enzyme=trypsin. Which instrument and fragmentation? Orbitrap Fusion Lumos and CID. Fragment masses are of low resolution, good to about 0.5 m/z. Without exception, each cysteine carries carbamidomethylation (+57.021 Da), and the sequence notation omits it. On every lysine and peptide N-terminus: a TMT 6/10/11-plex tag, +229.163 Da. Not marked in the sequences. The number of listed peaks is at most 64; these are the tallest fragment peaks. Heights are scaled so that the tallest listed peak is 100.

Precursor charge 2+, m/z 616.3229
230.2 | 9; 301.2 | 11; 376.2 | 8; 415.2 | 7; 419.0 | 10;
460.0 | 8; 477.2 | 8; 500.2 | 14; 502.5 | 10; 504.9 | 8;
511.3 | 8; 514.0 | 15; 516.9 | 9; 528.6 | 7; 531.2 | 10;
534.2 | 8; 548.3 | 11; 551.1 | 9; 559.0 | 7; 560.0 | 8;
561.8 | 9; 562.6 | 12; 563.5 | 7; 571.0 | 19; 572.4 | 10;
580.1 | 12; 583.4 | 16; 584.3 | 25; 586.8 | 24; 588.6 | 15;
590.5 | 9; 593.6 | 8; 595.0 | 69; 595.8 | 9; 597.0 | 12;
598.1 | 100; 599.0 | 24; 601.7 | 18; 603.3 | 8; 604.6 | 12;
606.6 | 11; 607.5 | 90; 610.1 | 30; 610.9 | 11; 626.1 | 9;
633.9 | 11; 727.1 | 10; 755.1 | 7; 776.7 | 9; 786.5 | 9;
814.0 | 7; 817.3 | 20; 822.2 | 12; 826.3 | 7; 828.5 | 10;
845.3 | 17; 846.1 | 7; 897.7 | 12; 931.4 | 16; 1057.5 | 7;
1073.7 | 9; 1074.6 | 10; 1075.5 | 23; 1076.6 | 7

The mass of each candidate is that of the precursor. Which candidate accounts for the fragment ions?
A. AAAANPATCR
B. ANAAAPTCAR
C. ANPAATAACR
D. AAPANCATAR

Option C: ANPAATAACR.

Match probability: 99%
Labelled peaks:
477.2,y4
817.3,y8
931.4,y9
301.2,b1
415.2,b2
583.4,b4
826.3,b7
897.7,b8
1057.5,b9
607.5,p-H2O^2+